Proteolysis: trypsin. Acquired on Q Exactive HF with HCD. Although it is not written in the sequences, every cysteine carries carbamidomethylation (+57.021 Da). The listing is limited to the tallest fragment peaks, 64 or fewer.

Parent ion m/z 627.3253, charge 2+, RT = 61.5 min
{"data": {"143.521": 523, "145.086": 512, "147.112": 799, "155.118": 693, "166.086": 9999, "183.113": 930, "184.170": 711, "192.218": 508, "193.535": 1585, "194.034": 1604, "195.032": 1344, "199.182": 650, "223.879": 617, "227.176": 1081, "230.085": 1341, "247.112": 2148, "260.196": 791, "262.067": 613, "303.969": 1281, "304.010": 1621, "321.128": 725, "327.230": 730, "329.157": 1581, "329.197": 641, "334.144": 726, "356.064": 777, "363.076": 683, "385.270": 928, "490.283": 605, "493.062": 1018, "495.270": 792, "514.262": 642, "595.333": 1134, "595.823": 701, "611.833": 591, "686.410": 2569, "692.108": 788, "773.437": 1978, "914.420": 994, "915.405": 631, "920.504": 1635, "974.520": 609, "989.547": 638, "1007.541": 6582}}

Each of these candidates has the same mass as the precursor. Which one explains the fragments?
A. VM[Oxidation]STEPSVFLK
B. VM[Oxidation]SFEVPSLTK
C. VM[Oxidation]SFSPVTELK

Answer: C
The matched b and y ions number 6 for A, 6 for B and 9 for C.

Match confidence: 0.99
Annotated peaks:
147.112	y1+
183.113	b2-CH4SO+
247.112	b2+
260.196	y2+
334.144	b3+
490.283	y4+
495.270	y9-H2O++
686.410	y6+
773.437	y7+
920.504	y8+
989.547	y9-H2O+
1007.541	y9+